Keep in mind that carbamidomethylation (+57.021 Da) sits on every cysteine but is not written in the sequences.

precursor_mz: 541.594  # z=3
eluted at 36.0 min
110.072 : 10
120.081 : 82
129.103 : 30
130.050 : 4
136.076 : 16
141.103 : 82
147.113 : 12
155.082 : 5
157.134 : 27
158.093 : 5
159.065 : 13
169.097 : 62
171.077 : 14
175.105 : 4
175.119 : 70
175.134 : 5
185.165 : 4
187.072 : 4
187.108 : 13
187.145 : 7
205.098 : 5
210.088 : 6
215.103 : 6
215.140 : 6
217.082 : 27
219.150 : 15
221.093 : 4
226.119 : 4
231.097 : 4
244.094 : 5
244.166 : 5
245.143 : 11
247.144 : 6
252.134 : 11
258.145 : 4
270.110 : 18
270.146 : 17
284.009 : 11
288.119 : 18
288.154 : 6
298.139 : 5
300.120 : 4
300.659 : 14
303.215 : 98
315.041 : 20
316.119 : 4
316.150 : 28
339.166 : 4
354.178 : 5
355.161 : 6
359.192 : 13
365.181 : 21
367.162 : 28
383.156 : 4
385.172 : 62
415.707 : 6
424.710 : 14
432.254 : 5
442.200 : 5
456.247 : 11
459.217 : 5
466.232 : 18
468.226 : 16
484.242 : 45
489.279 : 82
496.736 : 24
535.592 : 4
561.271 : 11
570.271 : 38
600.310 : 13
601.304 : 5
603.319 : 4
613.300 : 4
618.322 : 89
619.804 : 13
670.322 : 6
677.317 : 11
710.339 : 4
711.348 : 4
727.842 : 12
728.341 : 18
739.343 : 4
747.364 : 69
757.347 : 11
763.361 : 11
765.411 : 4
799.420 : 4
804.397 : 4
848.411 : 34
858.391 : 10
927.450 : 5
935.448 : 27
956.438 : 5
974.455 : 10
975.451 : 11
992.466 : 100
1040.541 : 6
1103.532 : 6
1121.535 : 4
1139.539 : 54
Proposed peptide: PATDVFGSTEEGEKR
Reliability: near certain, 99%
PTMs: none
Share of listed intensity explained: 82%
Cleavages seen: 14 of 14
Taxon: Homo sapiens
Precursor neutral mass: 1621.760 Da
Order taken from the database: none
Identified fragments:
120.081,Imm-F
141.103,a2
158.093,y1-NH3
169.097,b2
175.119,y1
187.072,int. EG
187.108,int. DV-CO
205.098,int. FG
215.103,int. DV
217.082,int. TD
219.150,int. VF-CO
231.097,int. TE
245.143,y4 2+
247.144,int. VF
252.134,b3-H2O
258.145,int. EK
270.110,int. ATD-H2O
270.146,b3
288.119,int. ATD
298.139,int. TDV-H2O
300.659,y5-H2O 2+
303.215,y2
316.150,int. TDV
365.181,y6-H2O 2+
367.162,b4-H2O
385.172,b4
415.707,y7-H2O 2+
424.710,y7 2+
432.254,y3
456.247,a5
459.217,y8-H2O 2+
466.232,b5-H2O
468.226,y8 2+
484.242,b5
489.279,y4
496.736,y9 2+
535.592,prec-H2O 3+
561.271,y10-H2O 2+
570.271,y10 2+
600.310,y5-H2O
613.300,b6-H2O
618.322,y5
619.804,y11 2+
670.322,b7-H2O
677.317,y12 2+
727.842,y13 2+
728.341,y13 2+ M+1
747.364,y6
757.347,b8-H2O
763.361,y14 2+
848.411,y7
935.448,y8
974.455,y9-H2O
975.451,y9-H2O M+1
992.466,y9
1139.539,y10

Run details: Species sampled: Homo sapiens. Precursors were fragmented using HCD.